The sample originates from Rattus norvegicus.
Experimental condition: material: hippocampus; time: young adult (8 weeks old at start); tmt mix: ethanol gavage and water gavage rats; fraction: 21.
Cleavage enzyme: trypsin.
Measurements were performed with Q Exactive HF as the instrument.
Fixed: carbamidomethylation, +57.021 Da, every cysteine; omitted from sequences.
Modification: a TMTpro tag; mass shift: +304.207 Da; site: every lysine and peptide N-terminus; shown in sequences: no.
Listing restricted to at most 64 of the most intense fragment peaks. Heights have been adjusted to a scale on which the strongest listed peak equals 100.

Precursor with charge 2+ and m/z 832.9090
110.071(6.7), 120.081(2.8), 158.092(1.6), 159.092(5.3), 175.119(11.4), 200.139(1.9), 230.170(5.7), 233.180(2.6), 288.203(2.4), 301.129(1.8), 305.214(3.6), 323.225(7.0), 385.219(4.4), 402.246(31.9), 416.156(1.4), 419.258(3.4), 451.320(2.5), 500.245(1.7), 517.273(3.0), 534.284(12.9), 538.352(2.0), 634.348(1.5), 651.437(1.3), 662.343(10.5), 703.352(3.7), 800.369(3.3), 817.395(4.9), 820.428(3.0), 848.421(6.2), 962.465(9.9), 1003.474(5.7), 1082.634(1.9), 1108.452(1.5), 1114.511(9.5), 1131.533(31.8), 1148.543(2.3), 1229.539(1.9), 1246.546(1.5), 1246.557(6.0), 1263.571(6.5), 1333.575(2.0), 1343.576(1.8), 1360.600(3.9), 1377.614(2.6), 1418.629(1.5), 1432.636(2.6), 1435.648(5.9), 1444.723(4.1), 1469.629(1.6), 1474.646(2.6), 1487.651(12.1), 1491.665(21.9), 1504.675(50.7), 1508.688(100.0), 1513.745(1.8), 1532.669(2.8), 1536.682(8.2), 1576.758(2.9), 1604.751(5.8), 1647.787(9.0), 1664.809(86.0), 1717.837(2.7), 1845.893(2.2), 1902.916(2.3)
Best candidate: NDQWNWDNIR 99%
Modified residues: only the fixed ones
Formula: C67[13C]7H106N20[15N]2O22
Monoisotopic mass: 1663.8028 Da
Precursor error: +0.4 ppm
Backbone bonds with an ion: 9 of 9
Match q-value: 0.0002
Protein: Rho-associated protein kinase 2 (Rock2, Q62868)
Protein positions: 356-365
Precursor neutral mass: 1663.803 Da
Residues the ladder does not order: none
Assignments: {"y1 +R": 175.12, "y2 +I": 288.20, "y3 +N": 402.25, "y4 +D": 517.27, "y5 +W": 703.35, "y6 +N": 817.40, "y7 +W": 1003.47, "y8 +Q": 1131.53, "y9 +D": 1246.56, "b1 +N": 419.26, "b2 +D": 534.28, "b3 +Q": 662.34, "b4 +W": 848.42, "b5 +N": 962.47, "b6 +W": 1148.54, "b7 +D": 1263.57, "b8 +N": 1377.61, "y1-NH3": 158.09, "y3-NH3": 385.22, "y4-NH3": 500.25, "y6-NH3": 800.37, "y8-NH3": 1114.51, "y9-NH3": 1229.54, "b7-NH3": 1246.55, "a3": 634.35, "a4": 820.43, "parent": 1664.81, "internal NWD": 416.16, "W immonium": 159.09, "whole tag": 305.21}